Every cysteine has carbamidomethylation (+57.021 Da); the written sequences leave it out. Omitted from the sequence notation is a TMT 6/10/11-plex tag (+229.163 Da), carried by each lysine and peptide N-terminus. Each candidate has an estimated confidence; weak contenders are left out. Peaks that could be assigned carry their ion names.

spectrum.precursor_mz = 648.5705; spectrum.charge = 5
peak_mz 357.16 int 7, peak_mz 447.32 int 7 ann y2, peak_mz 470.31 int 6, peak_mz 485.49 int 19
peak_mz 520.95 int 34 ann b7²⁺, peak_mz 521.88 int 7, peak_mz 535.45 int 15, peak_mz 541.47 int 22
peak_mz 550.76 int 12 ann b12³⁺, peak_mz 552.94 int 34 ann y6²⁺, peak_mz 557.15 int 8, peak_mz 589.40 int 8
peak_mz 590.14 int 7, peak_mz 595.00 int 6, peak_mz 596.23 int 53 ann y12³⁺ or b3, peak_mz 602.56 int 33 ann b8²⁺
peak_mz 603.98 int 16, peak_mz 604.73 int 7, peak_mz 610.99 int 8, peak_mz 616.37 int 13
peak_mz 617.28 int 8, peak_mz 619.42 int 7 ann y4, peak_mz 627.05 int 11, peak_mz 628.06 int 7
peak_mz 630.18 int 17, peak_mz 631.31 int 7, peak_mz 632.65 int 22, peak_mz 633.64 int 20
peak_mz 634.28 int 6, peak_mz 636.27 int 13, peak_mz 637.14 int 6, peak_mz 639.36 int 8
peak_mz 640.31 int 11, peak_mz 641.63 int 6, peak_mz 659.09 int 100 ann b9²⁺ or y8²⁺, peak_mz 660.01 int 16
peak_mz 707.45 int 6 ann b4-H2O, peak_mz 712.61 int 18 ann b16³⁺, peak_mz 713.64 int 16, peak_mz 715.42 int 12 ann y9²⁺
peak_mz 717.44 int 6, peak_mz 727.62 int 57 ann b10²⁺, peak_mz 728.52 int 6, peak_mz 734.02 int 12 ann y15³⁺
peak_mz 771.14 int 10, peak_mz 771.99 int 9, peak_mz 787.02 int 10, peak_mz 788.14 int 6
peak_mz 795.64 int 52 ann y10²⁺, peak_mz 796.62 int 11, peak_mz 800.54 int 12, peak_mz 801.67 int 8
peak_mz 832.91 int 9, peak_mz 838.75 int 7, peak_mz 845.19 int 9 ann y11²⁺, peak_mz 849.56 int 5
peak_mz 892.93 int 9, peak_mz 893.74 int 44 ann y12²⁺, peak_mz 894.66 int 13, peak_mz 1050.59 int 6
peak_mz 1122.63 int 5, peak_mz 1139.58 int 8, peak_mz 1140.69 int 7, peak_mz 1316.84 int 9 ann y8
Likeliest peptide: RPIELSDYIHPVCLPDKQTAAK
Assignment confidence: 99%
Formula: C137[13C]12H243N34[15N]3O40S | Calculated monoisotopic mass: 3237.8152 Da | Matched intensity: 51% | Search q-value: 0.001 | Protein match: Prothrombin (F2, P00735) | Species: Bos taurus

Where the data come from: Taxon: Homo sapiens. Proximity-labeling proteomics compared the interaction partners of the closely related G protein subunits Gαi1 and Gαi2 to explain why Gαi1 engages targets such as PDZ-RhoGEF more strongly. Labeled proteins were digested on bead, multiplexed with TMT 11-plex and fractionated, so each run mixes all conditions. Proteins were proteolysed with trypsin. Instrument: Orbitrap Fusion, CID. Low-resolution MS/MS; allow 0.5 m/z on fragment masses.